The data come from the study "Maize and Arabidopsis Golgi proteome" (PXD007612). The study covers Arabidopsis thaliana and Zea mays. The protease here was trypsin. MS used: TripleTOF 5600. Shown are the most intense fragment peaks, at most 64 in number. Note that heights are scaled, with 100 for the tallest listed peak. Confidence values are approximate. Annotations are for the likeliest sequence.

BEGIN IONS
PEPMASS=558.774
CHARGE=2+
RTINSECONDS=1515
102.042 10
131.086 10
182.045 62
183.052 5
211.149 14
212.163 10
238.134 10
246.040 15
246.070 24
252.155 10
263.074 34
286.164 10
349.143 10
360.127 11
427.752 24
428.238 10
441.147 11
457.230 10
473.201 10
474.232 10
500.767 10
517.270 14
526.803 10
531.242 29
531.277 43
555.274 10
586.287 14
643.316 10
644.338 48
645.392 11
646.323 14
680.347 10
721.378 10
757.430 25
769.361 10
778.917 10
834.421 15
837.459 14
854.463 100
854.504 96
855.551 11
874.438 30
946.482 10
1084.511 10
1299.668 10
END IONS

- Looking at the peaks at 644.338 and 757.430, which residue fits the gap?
  Peak-to-peak difference 113.092; matches leucine or isoleucine (L/I), residue mass 113.084.

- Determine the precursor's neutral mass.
  The neutral mass is 1115.533 Da, from (m/z − 1.00728) × 2.

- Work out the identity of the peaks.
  {"y(4)": 474.23, "y(5)": 531.24, "y(6)": 644.34, "y(7)": 757.43, "y(8)": 854.46, "y(8)(2+)": 427.75, "b(2)": 263.07, "b(3)": 360.13, "b(4)": 473.20, "b(5)": 586.29, "b(6)": 643.32, "y(8)-NH3": 837.46}

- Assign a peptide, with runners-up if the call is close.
  DM[Oxidation]PLLGPSDR
Reliability: 0.99

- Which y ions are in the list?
  y4, y5, y6, y7 and y8.

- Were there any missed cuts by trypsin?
  Zero.

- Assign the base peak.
  That's y(8) at m/z 854.463, in other words the last 8 residues (PLLGPSDR), charge 1+.